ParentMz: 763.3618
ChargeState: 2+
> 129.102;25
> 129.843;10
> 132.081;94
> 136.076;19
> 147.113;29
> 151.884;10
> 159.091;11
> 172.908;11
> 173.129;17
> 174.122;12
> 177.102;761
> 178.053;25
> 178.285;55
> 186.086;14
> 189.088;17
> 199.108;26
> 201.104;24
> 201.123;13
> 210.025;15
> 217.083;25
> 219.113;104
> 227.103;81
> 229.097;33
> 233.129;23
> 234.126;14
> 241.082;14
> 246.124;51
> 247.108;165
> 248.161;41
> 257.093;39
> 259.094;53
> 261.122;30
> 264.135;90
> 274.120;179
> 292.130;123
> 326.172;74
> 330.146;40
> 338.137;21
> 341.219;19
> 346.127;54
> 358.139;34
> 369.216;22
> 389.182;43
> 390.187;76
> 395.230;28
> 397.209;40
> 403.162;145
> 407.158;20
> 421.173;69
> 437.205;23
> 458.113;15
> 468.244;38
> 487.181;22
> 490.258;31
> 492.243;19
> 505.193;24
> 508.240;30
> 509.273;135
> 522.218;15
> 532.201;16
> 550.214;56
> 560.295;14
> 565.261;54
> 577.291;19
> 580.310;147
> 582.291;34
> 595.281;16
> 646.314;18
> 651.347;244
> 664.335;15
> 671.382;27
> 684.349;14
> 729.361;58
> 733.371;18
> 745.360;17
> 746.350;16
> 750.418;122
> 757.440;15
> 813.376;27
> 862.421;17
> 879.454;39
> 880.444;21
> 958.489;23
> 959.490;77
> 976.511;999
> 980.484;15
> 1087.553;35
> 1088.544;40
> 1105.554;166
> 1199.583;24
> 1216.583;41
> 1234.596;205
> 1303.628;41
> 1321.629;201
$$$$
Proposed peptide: [+57.0215]-FSEEPEVAANFTK
Confidence: 75%
Could also be: something unlisted (25%)
Neutral mass: 1524.709 Da
Ion assignments:
ion	m/z
y1-H2O+	129.102
y1+	147.113
a1+	177.102
internal AN	186.086
internal SE-CO	189.088
internal EP-CO	199.108
internal SE	217.083
internal EP	227.103
internal EE-H2O	241.082
y2+	248.161
internal EE	259.094
a2+	264.135
b2-H2O+	274.120
b2+	292.130
internal PEV	326.172
internal SEE	346.127
y3+	395.230
internal PEVA	397.209
b3-H2O+	403.162
b3+	421.173
internal PEVAA	468.244
y4-NH3+	492.243
y4+	509.273
a4+	522.218
b4-H2O+	532.201
b4+	550.214
y5+	580.310
internal PEVAAN	582.291
y6+	651.347
y7+	750.418
y8+	879.454
y9-NH3+	959.490
y9+	976.511
y10-H2O+	1087.553
y10+	1105.554
y11-H2O+	1216.583
y11+	1234.596
y12-H2O+	1303.628
y12+	1321.629

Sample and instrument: Species sampled: Mus musculus. Experimental condition: strain: EGFP-SSC cell line; material: spermatogonial stem cell lysate; treatment: H3K9me2 peptide bait; time: 48 h differentiation co-culture; extract: biotin-streptavidin peptide pull-down, on-bead digest. Proteolysis: trypsin. What were the spectra measured on? Orbitrap Fusion Lumos. Processing: isotope clusters collapsed and converted to charge 1; other peaks left as measured.